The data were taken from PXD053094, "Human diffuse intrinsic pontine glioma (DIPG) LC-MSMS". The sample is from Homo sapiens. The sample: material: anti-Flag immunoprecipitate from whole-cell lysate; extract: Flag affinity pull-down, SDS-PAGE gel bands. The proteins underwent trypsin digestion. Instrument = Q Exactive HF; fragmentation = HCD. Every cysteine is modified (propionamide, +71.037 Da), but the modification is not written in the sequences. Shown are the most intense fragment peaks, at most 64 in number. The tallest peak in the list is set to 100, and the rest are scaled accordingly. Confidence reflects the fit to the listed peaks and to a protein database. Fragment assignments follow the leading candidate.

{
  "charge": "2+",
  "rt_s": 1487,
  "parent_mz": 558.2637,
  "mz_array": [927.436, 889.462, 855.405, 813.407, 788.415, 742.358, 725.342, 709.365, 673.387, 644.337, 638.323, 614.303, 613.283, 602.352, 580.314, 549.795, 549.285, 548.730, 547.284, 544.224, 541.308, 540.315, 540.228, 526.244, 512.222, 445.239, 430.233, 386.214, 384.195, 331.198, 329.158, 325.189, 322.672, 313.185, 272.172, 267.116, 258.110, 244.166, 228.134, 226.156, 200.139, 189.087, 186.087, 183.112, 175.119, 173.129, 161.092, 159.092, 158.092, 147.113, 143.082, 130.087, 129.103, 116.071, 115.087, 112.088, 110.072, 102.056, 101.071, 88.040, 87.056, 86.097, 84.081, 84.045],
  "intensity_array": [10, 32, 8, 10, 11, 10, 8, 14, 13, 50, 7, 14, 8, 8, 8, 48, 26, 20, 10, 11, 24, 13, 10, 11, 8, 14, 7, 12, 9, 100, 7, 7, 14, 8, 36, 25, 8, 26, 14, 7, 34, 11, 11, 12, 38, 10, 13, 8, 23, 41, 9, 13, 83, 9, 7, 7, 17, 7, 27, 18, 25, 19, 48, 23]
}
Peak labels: 147.11 y1 +K, 614.30 y5, 742.36 y6 +Q, 813.41 y7 +A, 927.44 y8 +N, 189.09 b2 +ST, 129.10 y1-H2O, 130.09 y1-NH3, 725.34 y6-NH3, 161.09 a2, 84.05 Q-NH3 immonium, 84.08 K-NH3 immonium, 87.06 N immonium, 101.07 Q immonium, 110.07 H immonium, 159.09 W immonium
First choice: STNAQGSHWK (fairly high)
Matched intensity: 30%
Backbone bonds with an ion: 5 of 9
Protein match: Thyroid hormone receptor alpha (THRA, P10827)
Protein's organism: Homo sapiens
Observed mass: 1114.513 Da
Residues whose order the peaks leave open: S1-T2, G6-W9